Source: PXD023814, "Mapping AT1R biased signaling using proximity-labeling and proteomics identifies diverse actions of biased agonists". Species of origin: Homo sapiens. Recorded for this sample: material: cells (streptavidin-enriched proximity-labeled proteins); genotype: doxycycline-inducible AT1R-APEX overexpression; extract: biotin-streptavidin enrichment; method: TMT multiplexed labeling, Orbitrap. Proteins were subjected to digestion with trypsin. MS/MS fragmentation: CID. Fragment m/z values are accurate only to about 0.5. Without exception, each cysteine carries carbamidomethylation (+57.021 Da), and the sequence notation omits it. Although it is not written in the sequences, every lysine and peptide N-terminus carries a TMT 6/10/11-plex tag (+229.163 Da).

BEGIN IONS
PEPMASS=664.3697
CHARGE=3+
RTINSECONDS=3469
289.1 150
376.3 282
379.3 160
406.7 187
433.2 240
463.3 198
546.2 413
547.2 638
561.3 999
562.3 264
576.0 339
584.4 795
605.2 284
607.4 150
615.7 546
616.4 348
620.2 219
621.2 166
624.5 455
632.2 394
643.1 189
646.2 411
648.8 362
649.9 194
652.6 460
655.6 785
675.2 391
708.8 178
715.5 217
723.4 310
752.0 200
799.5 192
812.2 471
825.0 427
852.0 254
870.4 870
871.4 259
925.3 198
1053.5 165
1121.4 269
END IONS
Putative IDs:
* PGYIPIPVLHEGAENR: high, 99%
Mods: only the fixed ones
Molecular formula: C88[13C]4H144N23[15N]O25
Theoretical neutral mass: 1990.0839 Da
Precursor error: +1.7 ppm
Share of listed intensity explained: 43%
Protein's organism: Homo sapiens
Interpreted peaks:
mz,ion
289.1,y2 +NR
546.2,y5 +GAE
675.2,y6 +E
812.2,y7 +H
406.7,y7²⁺
925.3,y8 +L
463.3,y8²⁺
1121.4,y10 +PV
561.3,y10²⁺
547.2,b3 +PGY
379.3,b5²⁺ +IP
870.4,b6 +I
723.4,b11²⁺
752.0,b12²⁺ +G
852.0,b14²⁺ +AE
871.4,b6 iso1